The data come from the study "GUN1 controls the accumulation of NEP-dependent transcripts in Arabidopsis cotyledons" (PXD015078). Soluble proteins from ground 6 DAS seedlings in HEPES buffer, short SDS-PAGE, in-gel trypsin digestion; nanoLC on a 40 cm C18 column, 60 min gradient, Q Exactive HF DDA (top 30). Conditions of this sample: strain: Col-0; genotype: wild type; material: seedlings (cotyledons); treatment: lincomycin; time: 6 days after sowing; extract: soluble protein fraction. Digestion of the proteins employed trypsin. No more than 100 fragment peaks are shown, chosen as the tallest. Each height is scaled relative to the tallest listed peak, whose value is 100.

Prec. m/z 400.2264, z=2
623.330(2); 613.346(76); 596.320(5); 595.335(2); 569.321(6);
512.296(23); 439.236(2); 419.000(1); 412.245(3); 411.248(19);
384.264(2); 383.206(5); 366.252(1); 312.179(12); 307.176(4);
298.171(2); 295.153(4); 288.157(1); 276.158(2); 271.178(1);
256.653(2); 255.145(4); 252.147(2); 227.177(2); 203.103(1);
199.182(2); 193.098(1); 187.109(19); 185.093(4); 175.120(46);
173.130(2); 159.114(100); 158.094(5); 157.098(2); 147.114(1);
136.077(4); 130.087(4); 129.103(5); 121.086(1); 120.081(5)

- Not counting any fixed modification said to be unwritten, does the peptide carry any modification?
  Modifications to report: none.

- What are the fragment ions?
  {"175.120": "y1+ +R", "312.179": "y2+ +H", "411.248": "y3+ +V", "512.296": "y4+ +T", "256.653": "y4++", "613.346": "y5+ +T", "307.176": "y5++", "187.109": "b2+ +SV", "288.157": "b3+ +T", "158.094": "y1-NH3+", "295.153": "y2-NH3+", "595.335": "y5-H2O+", "596.320": "y5-NH3+", "298.171": "y5-H2O++", "159.114": "a2+", "185.093": "int. TT-H2O", "203.103": "int. TT", "439.236": "int. TTVH"}

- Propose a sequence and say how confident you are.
  SVTTVHR (99%)